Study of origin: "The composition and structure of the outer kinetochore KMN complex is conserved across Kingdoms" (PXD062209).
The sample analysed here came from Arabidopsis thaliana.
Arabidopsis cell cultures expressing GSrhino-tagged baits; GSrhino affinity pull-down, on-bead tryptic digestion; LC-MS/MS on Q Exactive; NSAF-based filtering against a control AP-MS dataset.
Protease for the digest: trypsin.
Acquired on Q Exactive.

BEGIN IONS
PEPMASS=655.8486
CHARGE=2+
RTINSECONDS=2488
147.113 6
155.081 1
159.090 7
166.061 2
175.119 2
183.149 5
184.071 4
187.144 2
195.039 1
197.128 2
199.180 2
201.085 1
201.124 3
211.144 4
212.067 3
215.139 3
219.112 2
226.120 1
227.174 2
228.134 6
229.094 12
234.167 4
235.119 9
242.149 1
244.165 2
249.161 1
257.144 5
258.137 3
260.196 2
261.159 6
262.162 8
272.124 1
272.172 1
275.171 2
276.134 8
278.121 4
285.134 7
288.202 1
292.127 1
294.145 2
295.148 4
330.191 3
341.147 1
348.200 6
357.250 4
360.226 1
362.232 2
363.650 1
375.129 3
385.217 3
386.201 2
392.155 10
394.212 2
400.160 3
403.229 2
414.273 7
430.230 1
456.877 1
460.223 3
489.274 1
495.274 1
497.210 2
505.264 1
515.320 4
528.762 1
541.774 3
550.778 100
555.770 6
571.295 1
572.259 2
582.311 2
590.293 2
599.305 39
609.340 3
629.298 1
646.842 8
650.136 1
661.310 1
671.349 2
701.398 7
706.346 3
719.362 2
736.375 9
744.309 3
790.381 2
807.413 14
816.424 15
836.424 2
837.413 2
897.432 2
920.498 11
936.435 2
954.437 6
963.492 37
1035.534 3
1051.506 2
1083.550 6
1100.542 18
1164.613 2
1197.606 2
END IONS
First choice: LPHFDWTGPLK
How sure: very high
Modifications: none | Calculated mass: 1309.6819 Da | Explained intensity: 59% | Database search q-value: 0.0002 | Observed mass: 1309.683 Da
Fragment assignments:
147.11 → y1
260.20 → y2
357.25 → y3
414.27 → y4
515.32 → y5
701.40 → y6
816.42 → y7
963.49 → y8
1100.54 → y9
550.78 → y9++
1197.61 → y10
599.31 → y10++
211.14 → b2
348.20 → b3
495.27 → b4
897.43 → b7
954.44 → b8
1051.51 → b9
249.16 → y5-H2O++
541.77 → y9-H2O++
590.29 → y10-H2O++
330.19 → b3-H2O
936.44 → b8-H2O
183.15 → a2
646.84 → parent-H2O++
155.08 → int. GP
235.12 → int. PH
285.13 → int. HF
400.16 → int. HFD
497.21 → int. PHFD
159.09 → imm(W)